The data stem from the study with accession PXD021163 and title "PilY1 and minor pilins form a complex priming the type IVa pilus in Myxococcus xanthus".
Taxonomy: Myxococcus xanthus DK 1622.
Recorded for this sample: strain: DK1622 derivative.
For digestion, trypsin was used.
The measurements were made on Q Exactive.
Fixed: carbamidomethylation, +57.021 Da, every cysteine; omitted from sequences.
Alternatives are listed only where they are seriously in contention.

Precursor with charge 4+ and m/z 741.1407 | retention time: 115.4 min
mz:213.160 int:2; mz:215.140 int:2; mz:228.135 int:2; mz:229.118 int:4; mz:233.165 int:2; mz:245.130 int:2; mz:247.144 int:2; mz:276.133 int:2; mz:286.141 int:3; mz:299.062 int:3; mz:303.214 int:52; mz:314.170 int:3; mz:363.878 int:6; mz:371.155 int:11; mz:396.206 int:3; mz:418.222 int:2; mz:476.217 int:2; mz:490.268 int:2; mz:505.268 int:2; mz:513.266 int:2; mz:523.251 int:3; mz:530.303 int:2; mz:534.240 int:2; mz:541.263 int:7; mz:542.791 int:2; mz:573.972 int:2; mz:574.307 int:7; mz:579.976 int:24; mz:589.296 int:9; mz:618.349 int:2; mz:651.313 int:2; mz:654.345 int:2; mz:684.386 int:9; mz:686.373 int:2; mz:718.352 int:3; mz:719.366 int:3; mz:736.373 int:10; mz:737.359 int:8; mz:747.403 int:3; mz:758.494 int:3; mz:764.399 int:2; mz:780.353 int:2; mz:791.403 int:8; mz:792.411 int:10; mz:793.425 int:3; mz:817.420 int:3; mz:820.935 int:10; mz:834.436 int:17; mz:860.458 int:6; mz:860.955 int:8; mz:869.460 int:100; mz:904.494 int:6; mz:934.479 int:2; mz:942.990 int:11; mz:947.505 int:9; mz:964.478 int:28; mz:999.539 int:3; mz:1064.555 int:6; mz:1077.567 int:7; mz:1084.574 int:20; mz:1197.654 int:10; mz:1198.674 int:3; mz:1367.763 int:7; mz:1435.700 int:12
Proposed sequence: IAEFGAFVELFPGTDGLIHISELSDKR - very strong
Molecular formula: C136H209N33O41; Bond coverage: 17 of 26; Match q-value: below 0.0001; Protein's organism: Myxococcus xanthus; Neutral mass: 2960.534 Da
Labelled peaks:
303.214  y2
505.268  y4
618.349  y5
747.403  y6
834.436  y7
947.505  y8
1084.574  y9
542.791  y9++
1197.654  y10
1367.763  y12
684.386  y12++
792.411  y14++
820.935  y15++
869.460  y16++
579.976  y16+++
942.990  y17++
999.539  y18++
314.170  b3
589.296  b6
736.373  b7
964.478  b9
1077.567  b10
1064.555  b20++
860.458  y16-H2O++
860.955  y16-NH3++
934.479  y17-NH3++
718.352  b7-H2O
817.420  b8-H2O
229.118  internal VE
245.130  internal FP
247.144  internal FV
276.133  internal FGA
286.141  internal DGL
371.155  internal PGTD
541.263  internal PGTDGL